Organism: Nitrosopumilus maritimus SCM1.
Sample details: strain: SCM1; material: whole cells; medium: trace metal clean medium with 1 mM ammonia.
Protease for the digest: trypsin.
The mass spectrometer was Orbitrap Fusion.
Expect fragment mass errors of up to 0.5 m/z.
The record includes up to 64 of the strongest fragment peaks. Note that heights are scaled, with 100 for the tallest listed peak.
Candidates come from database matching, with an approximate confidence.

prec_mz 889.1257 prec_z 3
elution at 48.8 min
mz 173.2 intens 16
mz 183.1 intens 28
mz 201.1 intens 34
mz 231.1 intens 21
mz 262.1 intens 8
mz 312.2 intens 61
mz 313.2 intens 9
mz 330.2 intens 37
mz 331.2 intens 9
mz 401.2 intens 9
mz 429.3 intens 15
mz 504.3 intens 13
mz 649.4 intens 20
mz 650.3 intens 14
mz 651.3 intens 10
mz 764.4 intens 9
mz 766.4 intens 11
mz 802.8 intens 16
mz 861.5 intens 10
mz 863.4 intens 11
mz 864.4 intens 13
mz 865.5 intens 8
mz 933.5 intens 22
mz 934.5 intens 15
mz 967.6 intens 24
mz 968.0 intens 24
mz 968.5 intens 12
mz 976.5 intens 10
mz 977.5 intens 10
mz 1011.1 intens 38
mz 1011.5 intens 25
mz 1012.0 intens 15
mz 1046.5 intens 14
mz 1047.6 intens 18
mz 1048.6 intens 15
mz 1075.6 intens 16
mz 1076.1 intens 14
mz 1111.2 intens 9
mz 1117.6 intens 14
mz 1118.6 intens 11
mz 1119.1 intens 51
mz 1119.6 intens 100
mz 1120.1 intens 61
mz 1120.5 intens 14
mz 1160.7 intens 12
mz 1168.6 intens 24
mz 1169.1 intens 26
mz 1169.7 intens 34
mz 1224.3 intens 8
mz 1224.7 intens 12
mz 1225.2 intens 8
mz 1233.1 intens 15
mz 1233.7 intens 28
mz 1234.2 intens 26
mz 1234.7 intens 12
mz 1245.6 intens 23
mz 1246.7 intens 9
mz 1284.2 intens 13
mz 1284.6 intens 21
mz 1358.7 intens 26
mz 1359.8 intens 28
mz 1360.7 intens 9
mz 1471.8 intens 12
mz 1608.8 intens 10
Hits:
1. VTEVSESPDLHIIQAINSLDEIDK (99%)
Mods: none; Calculated mass: 2664.3494 Da; Mass error: +2.2 ppm; Stretches of unproven order: V1-T2, S7-D9, N17-D20, E21-I22, D23-K24
Annotated peaks: y2 (262.1), y4 (504.3), y8 (933.5), y9 (1046.5), y10 (1117.6), y11 (1245.6), y12 (1358.7), y13 (1471.8), y14 (1608.8), y15++ (861.5), y18++ (1011.1), y19++ (1075.6), y20++ (1119.1), y21++ (1168.6), y22++ (1233.1), b2 (201.1), b3 (330.2), b4 (429.3), y22-H2O++ (1224.3), b2-H2O (183.1), b3-H2O (312.2), a2 (173.2), a4 (401.2), b14-NH3++ or b14-H2O++ (766.4), y17++ or b18++ (967.6), y8 M+1 (934.5), y10 M+1 (1118.6), y11 M+1 (1246.7)